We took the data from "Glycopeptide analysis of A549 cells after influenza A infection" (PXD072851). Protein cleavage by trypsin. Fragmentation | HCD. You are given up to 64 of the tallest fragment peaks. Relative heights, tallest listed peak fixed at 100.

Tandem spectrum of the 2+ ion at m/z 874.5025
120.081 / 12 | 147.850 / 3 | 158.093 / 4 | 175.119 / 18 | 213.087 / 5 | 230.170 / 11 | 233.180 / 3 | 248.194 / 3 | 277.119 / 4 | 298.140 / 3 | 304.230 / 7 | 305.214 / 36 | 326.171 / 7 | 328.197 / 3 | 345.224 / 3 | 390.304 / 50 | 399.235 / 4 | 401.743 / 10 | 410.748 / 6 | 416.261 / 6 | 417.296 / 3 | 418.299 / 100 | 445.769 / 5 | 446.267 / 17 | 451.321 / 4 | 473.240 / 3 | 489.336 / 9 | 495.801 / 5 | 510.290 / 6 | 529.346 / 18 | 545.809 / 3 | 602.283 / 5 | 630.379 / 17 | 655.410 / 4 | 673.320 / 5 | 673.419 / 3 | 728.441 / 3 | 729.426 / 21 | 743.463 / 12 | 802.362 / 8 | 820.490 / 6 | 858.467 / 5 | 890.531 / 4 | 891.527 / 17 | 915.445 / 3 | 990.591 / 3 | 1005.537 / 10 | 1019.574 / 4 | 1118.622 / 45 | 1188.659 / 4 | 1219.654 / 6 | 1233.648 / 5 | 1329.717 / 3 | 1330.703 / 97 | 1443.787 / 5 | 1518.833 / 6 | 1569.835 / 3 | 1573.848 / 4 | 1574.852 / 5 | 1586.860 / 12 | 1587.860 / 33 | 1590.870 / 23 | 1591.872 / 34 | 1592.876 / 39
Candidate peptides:
- [TMTpro]-LPDIFEAQ[Deamidated]IAGLR - high, 99%
PTMs: a TMTpro tag on the N-terminus and deamidation on Q8 | Monoisotopic mass: 1746.9841 Da | Mass error: +3.6 ppm | Matched intensity: 62% | Bonds covered: 10 of 12 | Protein: Keratin, type II cytoskeletal 7 (KRT7, P08729) | Measured neutral mass: 1746.990 Da | Residues the ladder does not order: A7-Q8, G11-L12
Peaks accounted for:
* 120.081 = imm F
* 158.093 = y1-NH3
* 175.119 = y1
* 213.087 = internal PD
* 277.119 = internal FE
* 305.214 = cleaved tag
* 326.171 = internal PDI
* 328.197 = y3-NH3
* 345.224 = y3
* 390.304 = a1
* 399.235 = y4-NH3
* 416.261 = y4
* 418.299 = b1
* 473.240 = internal PDIF
* 529.346 = y5
* 602.283 = internal PDIFE
* 630.379 = b3
* 673.320 = internal PDIFEA
* 729.426 = y7
* 743.463 = b4
* 858.467 = y8
* 890.531 = b5
* 1005.537 = y9
* 1019.574 = b6
* 1118.622 = y10
* 1219.654 = b8
* 1233.648 = y11
* 1330.703 = y12